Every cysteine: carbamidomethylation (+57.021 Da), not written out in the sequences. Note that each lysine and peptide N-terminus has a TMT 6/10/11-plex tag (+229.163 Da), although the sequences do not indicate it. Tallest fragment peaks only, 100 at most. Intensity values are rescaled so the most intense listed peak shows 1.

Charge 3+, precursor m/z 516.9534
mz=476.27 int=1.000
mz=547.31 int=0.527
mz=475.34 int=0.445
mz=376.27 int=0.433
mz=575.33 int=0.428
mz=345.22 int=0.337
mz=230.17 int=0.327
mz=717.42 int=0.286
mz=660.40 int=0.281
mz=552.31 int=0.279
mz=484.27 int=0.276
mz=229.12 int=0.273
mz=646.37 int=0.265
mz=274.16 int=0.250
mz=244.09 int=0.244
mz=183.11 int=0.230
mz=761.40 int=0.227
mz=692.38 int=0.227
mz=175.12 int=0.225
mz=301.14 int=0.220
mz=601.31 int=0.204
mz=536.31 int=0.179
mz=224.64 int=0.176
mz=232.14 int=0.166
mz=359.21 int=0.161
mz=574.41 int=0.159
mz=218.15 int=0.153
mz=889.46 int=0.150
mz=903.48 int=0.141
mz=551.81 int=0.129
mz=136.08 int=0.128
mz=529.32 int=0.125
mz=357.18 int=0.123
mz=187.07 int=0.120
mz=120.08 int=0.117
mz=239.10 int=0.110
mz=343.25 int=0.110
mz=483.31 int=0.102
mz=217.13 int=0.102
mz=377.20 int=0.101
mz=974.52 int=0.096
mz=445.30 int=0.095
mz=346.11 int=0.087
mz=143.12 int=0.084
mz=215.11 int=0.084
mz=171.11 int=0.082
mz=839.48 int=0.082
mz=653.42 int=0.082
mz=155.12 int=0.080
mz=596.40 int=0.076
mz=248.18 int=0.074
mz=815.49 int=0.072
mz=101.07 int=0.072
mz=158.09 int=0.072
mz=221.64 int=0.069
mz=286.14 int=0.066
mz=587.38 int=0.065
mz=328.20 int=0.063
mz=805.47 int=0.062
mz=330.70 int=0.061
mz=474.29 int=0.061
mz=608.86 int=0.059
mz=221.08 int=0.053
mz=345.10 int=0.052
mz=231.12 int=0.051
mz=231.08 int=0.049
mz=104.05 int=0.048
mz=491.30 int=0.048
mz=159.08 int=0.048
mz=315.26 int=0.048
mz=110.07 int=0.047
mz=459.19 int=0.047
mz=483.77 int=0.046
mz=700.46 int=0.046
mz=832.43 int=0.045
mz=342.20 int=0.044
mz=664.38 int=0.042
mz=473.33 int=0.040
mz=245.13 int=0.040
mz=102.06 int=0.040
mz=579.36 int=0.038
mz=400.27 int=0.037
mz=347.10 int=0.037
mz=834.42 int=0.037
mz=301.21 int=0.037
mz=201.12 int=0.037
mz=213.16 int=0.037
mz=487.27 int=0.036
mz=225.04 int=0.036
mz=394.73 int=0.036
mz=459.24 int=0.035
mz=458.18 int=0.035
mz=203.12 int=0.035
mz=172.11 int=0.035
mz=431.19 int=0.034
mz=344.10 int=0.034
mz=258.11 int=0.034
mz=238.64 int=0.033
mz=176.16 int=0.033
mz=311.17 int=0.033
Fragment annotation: 175.12 = y1; 232.14 = y2; 345.22 = y3; 575.33 = y5; 646.37 = y6; 761.40 = y7; 832.43 = y8; 889.46 = y9; 377.20 = b1; 547.31 = b3; 660.40 = b4; 717.42 = b5; 903.48 = b7; 974.52 = b8; 158.09 = y1-NH3; 215.11 = y2-NH3; 328.20 = y3-NH3; 459.24 = y4-NH3; 483.31 = b3-CH4SO; 596.40 = b4-CH4SO; 653.42 = b5-CH4SO; 839.48 = b7-CH4SO; 244.09 = int GAD; 258.11 = int ADA; 286.14 = int DAV; 357.18 = int LGAD; 104.05 = M immonium; 230.17 = whole tag
Top candidate: M[+15.9949]VALGADAVMIGR (almost certain)
Monoisotopic mass: 1547.8367 Da
Intensity explained: 37%
Cleavages seen: 10 of 12
Protein: Alpha-hydroxy-acid oxidizing protein (DQK91_06525, A0A6P1ZI89)
Stretches of unproven order: V2-A3, V9-M10

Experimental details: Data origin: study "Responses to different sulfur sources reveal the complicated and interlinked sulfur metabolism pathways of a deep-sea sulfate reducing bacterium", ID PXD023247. Taxonomy: Oceanidesulfovibrio marinus. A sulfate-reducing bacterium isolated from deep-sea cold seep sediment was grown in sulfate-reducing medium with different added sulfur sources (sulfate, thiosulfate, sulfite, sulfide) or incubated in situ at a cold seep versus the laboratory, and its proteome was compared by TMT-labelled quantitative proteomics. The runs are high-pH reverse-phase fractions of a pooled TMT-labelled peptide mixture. Conditions of this sample: run type: fraction series; strain: CS1; material: cells. For digestion, trypsin was used. Spectra were recorded on Q Exactive Plus using HCD fragmentation.